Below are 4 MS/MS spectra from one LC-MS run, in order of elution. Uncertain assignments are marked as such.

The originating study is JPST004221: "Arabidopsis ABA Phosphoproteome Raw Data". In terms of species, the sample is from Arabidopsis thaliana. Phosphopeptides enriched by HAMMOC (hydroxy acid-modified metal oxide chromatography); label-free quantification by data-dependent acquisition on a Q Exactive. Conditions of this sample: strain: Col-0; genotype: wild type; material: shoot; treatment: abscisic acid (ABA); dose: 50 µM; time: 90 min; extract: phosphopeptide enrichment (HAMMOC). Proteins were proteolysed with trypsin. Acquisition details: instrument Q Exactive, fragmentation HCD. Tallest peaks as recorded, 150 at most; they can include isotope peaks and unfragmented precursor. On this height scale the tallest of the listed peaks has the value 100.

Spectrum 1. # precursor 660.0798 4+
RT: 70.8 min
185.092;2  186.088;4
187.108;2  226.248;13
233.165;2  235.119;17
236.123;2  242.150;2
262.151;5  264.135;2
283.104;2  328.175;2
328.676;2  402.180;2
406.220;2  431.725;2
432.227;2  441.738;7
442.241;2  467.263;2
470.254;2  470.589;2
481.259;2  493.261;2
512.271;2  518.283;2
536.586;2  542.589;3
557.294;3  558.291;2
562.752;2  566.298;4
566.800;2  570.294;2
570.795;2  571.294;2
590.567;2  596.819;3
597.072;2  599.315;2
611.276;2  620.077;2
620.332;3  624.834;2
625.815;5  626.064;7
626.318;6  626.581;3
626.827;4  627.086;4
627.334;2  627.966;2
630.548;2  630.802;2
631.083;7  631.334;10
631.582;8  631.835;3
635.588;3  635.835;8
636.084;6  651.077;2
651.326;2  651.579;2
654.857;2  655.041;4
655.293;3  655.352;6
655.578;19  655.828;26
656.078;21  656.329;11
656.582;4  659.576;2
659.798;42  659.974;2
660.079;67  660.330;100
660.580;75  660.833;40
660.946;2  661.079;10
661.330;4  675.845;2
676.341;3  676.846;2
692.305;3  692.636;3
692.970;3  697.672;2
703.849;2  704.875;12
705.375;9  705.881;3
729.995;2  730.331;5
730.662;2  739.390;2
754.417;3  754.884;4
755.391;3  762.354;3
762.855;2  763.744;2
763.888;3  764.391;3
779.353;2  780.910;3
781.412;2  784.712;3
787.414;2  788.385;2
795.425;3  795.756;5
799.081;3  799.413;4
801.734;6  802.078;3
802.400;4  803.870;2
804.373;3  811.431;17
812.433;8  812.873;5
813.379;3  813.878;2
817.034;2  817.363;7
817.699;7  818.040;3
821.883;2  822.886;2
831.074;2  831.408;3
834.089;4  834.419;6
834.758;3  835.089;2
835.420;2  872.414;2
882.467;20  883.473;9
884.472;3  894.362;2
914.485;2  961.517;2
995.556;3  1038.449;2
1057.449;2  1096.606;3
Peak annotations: parent++++ 13C = 660.33; parent++++ 13C2 = 660.58; parent++++ = 660.08; parent++++ 13C3 = 660.83; parent-NH3++++ = 655.83; parent-NH3++++ 13C = 656.08; y8 = 882.47; parent-H2O++++ = 655.58; b2 = 235.12; y7 = 811.43; y14++ = 704.88; parent-NH3++++ 13C2 = 656.33; y14++ 13C = 705.38; y8 13C = 883.47; parent-H3PO4++++ 13C = 635.84; y7 13C = 812.43; y8++ = 441.74; y24++++ 13C = 626.06; y24+++ 13C = 834.42; y23+++ = 801.73; y5 = 655.35; y24++++ 13C2 = 626.32; parent-H3PO4++++ 13C2 = 636.08; b16-H2O++ = 812.87; y24++++ = 625.82; parent-NH3++++ 13C3 = 656.58; y24+++ = 834.09; b11-H3PO4++ = 566.30; parent-H3PO4++++ = 635.59; b12-NH3++ = 655.29; y14++ 13C2 = 705.88; b16-H2O++ 13C = 813.38; y9 = 995.56; y24+++ 13C2 = 834.76; b24+++ 13C = 831.41; y6 = 754.42; y10 = 1096.61; b15-H2O++ = 762.35; y8 13C2 = 884.47; b16++ = 821.88; y24+++ 13C3 = 835.09; y4 = 518.28; y8++ 13C = 442.24; b16-H2O++ 13C2 = 813.88; y15-H3PO4++ = 739.39; y14+++ = 470.25; b15-H2O++ 13C = 762.86; b11-H3PO4++ 13C = 566.80; y7++ = 406.22; b24+++ = 831.07; b8++ = 431.73; b8++ 13C = 432.23; y5++ = 328.18; y14+++ 13C = 470.59; b9++ = 481.26; internal IAG = 242.15; b9 = 961.52; b2 13C = 236.12
Call: HPGVLKDDVTS[Phospho]PGGTTIAGVHELEK - 0.90
Modifications: phosphorylation on S11
Precursor error: +2.0 ppm
Precursor neutral mass: 2636.290 Da

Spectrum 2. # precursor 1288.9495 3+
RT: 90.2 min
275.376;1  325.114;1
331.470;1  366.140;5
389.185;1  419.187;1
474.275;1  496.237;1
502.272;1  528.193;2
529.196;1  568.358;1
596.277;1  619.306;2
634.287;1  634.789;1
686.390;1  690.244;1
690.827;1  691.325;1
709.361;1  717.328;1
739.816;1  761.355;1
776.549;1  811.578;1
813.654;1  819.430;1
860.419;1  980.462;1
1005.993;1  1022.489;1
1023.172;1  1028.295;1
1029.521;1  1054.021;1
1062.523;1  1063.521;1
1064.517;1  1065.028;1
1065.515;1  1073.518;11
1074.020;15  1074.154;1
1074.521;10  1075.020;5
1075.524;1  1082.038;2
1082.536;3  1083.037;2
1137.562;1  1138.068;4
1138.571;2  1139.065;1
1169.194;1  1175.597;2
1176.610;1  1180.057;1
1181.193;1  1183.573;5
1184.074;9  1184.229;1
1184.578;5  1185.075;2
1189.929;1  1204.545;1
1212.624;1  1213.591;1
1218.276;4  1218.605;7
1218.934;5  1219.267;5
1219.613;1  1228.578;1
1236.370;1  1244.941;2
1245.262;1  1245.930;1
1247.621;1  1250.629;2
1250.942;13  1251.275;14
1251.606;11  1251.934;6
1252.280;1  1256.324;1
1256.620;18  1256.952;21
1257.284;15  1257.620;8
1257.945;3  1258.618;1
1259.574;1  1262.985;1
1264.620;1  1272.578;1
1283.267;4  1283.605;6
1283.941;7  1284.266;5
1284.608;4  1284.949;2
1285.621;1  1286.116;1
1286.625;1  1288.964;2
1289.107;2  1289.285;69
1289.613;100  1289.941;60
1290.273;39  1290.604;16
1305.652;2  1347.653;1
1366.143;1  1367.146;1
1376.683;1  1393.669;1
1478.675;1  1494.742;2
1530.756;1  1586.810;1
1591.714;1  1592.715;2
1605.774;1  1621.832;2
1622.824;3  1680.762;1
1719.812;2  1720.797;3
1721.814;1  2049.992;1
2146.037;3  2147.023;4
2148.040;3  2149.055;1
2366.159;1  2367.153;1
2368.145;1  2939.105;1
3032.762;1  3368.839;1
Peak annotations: y20++ 13C = 1074.02; y20++ = 1073.52; y20++ 13C2 = 1074.52; parent-NH3+++ 13C2 = 1283.94; parent-NH3+++ 13C = 1283.61; y20++ 13C3 = 1075.02; parent-NH3+++ 13C3 = 1284.27; y20 13C = 2147.02; parent-NH3+++ = 1283.27; y20 13C2 = 2148.04; b15-H3PO4 13C = 1622.82; y20 = 2146.04; b15-H3PO4 = 1621.83; y10 = 1175.60; b15 = 1719.81; y23++ = 1250.63; b14 13C = 1592.72; y20 13C3 = 2149.06; y21++ = 1137.56; y9 = 1062.52; y9 13C = 1063.52; y6 = 761.36; y7 = 860.42; b13++ = 739.82; y10 13C = 1176.61; b7-H3PO4 = 709.36; b26-NH3++ = 1393.67; b14 = 1591.71; y9 13C2 = 1064.52; b24-NH3++ = 1272.58; b12-H3PO4++ = 634.29; b13-H3PO4++ 13C = 691.33; b13-H3PO4++ = 690.83; b12-H3PO4++ 13C = 634.79; b6-H3PO4 = 596.28
Call: DPSRAS[Phospho]LGNEEELIKPPESATSTAELTTVQSENQR - 0.50; DPS[Phospho]RASLGNEEELIKPPESATSTAELTTVQSENQR - 0.40
Same sequence; the site is what is uncertain.
Precursor neutral mass: 3863.827 Da

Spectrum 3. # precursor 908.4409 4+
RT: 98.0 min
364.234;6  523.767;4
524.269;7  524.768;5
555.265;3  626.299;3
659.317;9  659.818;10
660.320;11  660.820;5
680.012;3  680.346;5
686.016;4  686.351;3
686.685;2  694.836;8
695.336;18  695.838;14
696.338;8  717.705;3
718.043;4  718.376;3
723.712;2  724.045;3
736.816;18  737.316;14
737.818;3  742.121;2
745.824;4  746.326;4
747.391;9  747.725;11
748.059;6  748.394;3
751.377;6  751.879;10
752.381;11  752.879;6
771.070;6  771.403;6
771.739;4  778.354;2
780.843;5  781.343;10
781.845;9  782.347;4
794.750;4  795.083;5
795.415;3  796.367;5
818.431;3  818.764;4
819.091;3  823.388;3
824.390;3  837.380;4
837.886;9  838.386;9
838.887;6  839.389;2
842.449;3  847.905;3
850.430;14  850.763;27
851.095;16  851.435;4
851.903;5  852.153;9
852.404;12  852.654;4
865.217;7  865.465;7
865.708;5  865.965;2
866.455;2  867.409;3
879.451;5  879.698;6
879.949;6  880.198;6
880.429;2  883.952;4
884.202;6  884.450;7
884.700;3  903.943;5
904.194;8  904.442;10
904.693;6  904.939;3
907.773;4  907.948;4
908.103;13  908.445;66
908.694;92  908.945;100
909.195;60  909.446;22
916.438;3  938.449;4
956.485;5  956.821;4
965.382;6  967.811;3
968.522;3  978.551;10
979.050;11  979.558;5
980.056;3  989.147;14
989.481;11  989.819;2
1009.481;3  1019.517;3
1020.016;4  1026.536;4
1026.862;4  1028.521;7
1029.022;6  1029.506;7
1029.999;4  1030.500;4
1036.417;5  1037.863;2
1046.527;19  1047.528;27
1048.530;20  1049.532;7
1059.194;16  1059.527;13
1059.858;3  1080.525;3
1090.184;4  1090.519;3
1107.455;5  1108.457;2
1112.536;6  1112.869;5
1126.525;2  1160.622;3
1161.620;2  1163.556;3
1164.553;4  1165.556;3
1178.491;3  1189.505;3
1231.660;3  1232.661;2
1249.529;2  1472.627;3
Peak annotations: parent++++ 13C2 = 908.95; parent++++ 13C = 908.69; parent++++ = 908.45; parent++++ 13C3 = 909.20; y34++++ 13C2 = 852.40; b21+++ 13C = 747.73; parent-NH3++++ 13C = 904.44; b21+++ = 747.39; y34++++ 13C = 852.15; parent-NH3++++ = 904.19; parent-H3PO4++++ 13C2 = 884.45; b19++ = 1028.52; b19++ 13C = 1029.02; b21+++ 13C2 = 748.06; parent-NH3++++ 13C2 = 904.69; parent-H3PO4++++ 13C = 884.20; b3 = 364.23; y9 = 965.38; b22+++ = 771.07; b22+++ 13C = 771.40; b23+++ 13C = 795.08; y34++++ = 851.90; y8-H3PO4 = 796.37; y10 = 1036.42; y11 = 1107.46; parent-H2O++++ = 903.94; b24+++ 13C = 818.76; b23+++ = 794.75; y34++++ 13C3 = 852.65; y10-H3PO4 = 938.45; b19-H2O++ 13C = 1020.02; b22+++ 13C2 = 771.74; parent-H3PO4++++ = 883.95; b19+++ = 686.02; y9-H3PO4 = 867.41; y11-H3PO4 = 1009.48; b23+++ 13C2 = 795.42; parent-H3PO4++++ 13C3 = 884.70; b19+++ 13C = 686.35; y12 = 1178.49; b24+++ 13C2 = 819.09; b24+++ = 818.43; b20+++ 13C = 724.05; y6 = 626.30; b19-H2O++ = 1019.52; parent-NH3++++ 13C3 = 904.94; b21+++ 13C3 = 748.39; y12-H3PO4 = 1080.53; b8 = 968.52; y5 = 555.27; y11 13C = 1108.46; y13 = 1249.53; b20+++ = 723.71; b19+++ 13C2 = 686.69
Call: LLHTFENISSESSKPAINSIAAAAAAAATS[Phospho]AGHADR - 0.70; LLHTFENISSESSKPAINSIAAAAAAAAT[Phospho]SAGHADR - 0.20
Same sequence; the site is what is uncertain.
Precursor neutral mass: 3629.734 Da

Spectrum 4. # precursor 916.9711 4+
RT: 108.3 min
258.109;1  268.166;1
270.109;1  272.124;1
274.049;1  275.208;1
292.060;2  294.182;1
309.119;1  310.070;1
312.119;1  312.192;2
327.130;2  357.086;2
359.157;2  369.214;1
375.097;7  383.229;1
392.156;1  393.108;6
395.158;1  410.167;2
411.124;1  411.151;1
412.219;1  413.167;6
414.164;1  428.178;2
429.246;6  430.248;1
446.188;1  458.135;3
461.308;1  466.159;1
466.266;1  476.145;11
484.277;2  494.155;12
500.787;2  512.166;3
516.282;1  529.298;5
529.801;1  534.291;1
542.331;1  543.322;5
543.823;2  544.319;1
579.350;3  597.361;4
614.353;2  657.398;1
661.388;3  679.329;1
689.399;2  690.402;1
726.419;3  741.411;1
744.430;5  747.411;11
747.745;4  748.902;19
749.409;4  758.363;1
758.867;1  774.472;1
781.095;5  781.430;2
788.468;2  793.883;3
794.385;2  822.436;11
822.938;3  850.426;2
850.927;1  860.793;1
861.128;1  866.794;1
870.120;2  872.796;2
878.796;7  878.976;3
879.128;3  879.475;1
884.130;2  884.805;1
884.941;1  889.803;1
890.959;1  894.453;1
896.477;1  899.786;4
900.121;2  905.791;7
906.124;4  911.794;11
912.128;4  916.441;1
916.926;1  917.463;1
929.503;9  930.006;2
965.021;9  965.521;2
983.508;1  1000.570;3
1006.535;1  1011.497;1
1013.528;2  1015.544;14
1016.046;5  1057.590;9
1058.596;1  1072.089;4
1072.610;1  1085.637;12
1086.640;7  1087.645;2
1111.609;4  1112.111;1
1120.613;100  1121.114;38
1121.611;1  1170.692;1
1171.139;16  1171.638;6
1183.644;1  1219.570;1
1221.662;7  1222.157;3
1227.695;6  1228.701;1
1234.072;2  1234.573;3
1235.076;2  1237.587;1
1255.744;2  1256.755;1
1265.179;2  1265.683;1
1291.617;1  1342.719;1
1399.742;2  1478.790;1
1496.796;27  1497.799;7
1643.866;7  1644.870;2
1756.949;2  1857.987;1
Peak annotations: y10 = 1085.64; y10 13C = 1086.64; y4 = 429.25; y10++ = 543.32; b17++ = 793.88; b26++ 13C = 1234.57; y10++ 13C = 543.82; b26++ = 1234.07; b17++ 13C = 794.39; y6 = 689.40; b18++ = 850.43; y12 = 1255.74; y10 13C2 = 1087.65; b26++ 13C2 = 1235.08; y7 = 788.47; b19-H2O++ = 884.94; b18++ 13C = 850.93; b14++ = 679.33; y12 13C = 1256.76; y4-NH3 = 412.22; y4 13C = 430.25; y5 = 542.33; b16++ = 758.36; b16++ 13C = 758.87; b9 = 896.48; b10 = 983.51; y6 13C = 690.40
Call: RPVVGVGC[Carbamidomethyl]ASTGDTSAALSAYC[Carbamidomethyl]ASAGIPSIVFLPANK - 0.90
Modifications: carbamidomethylation on C8 and carbamidomethylation on C22
Precursor error: +4.5 ppm
Precursor neutral mass: 3663.855 Da